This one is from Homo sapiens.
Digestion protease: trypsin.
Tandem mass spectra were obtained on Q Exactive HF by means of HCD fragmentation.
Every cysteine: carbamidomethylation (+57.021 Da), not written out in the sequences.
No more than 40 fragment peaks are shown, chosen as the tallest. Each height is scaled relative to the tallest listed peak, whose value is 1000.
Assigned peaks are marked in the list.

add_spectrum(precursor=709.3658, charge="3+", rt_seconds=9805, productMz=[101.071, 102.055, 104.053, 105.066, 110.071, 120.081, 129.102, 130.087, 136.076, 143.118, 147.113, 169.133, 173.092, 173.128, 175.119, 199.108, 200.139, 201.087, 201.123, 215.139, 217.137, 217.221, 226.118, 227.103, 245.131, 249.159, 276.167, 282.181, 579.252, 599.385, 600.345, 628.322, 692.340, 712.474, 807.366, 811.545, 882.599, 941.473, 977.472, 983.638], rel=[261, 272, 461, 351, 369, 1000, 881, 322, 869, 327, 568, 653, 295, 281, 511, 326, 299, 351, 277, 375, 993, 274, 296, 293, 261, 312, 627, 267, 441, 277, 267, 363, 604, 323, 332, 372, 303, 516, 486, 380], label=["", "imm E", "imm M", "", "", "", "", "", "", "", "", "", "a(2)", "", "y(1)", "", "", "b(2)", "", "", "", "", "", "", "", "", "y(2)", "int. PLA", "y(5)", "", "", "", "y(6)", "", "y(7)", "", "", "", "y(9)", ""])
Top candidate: AEEPLAAVTPAVGLDLGMDTR
Certainty: 90%
Alternatives: none found
Molecular formula: C91H152N24O32S; Calculated mass: 2125.0725 Da; Mass error: +1.4 ppm; Intensity explained: 27%; Cleavages seen: 7 of 20; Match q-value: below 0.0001; Protein match: Amphiphysin (AMPH, P49418); Observed mass: 2125.076 Da; Order not fixed by the main ion series: A1-E2, E3-V12, G13-L14, G17-D19